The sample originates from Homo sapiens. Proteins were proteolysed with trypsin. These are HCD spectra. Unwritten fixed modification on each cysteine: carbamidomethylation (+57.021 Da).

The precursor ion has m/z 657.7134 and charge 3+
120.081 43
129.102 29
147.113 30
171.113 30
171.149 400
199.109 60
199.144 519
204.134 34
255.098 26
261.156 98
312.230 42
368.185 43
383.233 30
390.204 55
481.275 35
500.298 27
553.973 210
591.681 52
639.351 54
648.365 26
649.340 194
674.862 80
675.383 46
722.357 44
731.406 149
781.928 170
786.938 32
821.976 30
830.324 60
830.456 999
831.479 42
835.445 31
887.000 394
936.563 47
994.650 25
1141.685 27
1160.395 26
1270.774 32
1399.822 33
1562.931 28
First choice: VVLPTLASLRIAAFEEGGK - 99%
PTMs: none | Formula: C90H151N23O26 | Calculated mass: 1970.1201 Da | Precursor mass error: -0.9 ppm | Explained intensity: 77% | From protein: 1-phosphatidylinositol 4,5-bisphosphate phosphodiesterase beta-3 (PLCB3, Q01970) | Measured neutral mass: 1970.118 Da | Residues whose order the peaks leave open: S8-E16
What each peak is:
120.08 imm. F
129.10 y1-H2O
147.11 y1
171.11 int. PT-CO
171.15 a2
199.11 int. PT
199.14 b2
204.13 y2
261.16 y3
312.23 b3
553.97 y16+++
639.35 y12++
674.86 y13++
731.41 y14++
781.93 y15++
830.46 y16++
887.00 y17++